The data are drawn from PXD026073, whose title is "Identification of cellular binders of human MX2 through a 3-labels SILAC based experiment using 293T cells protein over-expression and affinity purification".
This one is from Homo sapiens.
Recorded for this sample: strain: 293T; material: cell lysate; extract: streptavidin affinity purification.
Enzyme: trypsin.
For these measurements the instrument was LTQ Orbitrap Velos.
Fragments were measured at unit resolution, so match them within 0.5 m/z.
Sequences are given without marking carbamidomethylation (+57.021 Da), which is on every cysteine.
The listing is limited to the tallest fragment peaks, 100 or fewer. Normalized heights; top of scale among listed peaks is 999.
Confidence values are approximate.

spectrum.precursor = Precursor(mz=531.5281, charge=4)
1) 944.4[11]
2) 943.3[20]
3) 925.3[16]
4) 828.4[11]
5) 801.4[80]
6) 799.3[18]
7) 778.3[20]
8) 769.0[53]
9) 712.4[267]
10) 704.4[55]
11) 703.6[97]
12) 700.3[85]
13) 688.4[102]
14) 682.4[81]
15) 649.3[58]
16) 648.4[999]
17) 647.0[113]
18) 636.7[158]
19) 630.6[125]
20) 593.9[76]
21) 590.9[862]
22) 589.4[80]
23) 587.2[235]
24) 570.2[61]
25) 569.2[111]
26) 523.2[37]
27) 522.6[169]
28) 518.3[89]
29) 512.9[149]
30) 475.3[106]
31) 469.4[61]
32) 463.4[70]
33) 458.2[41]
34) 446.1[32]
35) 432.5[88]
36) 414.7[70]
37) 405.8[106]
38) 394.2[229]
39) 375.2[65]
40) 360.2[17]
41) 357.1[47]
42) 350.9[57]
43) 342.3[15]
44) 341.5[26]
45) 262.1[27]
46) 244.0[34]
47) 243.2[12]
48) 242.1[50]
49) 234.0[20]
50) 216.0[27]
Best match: NTELELQDPGQVEK[+8.0142]EIHK[+8.0142] (0.99)
Chemical formula: C78[13C]12H147N21[15N]4O33; Error: -2.1 ppm; Share of listed intensity explained: 56%; Backbone bonds with an ion: 6 of 17; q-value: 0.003; From protein: Interferon-induced GTP-binding protein Mx2 (MX2, P20592); Residues: 175-192; Taxon: Homo sapiens; Stretches of unproven order: N1-T2, E3-L4, P9-K18
Explained peaks: b2+ (216.0) | b4+ (458.2) | y12+++ (475.3) | b5-H2O+ (569.2) | b5+ (587.2) | y10++ (590.9) | y16+++ (636.7) | y11++ (648.4) | b6-H2O+ (682.4) | b6+ (700.3) | y12++ (712.4) | y13++ (769.0) | b7+ (828.4) | b8+ (943.3) | b8+ M+1 (944.4)